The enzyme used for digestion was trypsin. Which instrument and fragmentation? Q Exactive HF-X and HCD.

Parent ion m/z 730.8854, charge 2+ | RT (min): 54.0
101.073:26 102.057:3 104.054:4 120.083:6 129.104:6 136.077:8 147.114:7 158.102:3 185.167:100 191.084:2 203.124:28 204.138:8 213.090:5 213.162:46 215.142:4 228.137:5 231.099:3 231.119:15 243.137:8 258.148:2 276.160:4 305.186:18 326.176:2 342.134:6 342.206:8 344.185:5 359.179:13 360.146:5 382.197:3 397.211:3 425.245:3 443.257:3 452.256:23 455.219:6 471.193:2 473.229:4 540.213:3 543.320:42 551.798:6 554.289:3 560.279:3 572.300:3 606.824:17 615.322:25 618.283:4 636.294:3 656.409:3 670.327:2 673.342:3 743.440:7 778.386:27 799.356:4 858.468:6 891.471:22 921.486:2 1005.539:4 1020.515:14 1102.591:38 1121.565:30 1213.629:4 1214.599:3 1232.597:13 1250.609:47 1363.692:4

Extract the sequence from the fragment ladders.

The precursor ion (m/z 730.8854, charge 2+) has a neutral mass of 1459.756 Da.

y ladder as read from the C-terminus, with water plus a proton (19.018) as the base:
y1 147.114: +128.096 = K
y2 276.160: +129.046 = E
y? 543.320: +267.160 = a gap, not read here
y? 656.409: +113.089 = L/I
y? 743.440: +87.031 = S
y? 858.468: +115.028 = D
y? 1005.539: +147.071 = F
y? 1102.591: +97.052 = P
What remains between the final y ion and the whole peptide (MH+)? 358.17 = a gap, not read here

b ions read from the N-terminal end; the starting point is a proton (1.007):
b2 231.119: +230.112 = a gap that may be M + V (this step gives no order)
b3 359.179: +128.060 = Q

Partial sequence: [230.112 Da]QPFDSL[267.160 Da]EK. L stands for leucine or isoleucine, which have the same mass.

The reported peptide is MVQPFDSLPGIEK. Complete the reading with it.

The gap of 230.112 is MV, calculated 230.109.
The gap of 267.160 is PGI, calculated 267.158.
Total: 1459.738 Da calculated, 1459.756 Da from the precursor.

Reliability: 99%
Peak identities: 147.114: y(1) | 276.160: y(2) | 543.320: y(5) | 656.409: y(6) | 743.440: y(7) | 858.468: y(8) | 1005.539: y(9) | 1102.591: y(10) | 551.798: y(10) 2+ | 231.119: b(2) | 359.179: b(3) | 129.104: y(1)-H2O | 258.148: y(2)-H2O | 1213.629: y(11)-NH3 | 606.824: y(11)-H2O 2+ | 203.124: a(2) | 397.211: int PGIE | 560.279: int PFDSL | 101.073: Q immonium | 102.057: E immonium | 104.054: M immonium | 120.083: F immonium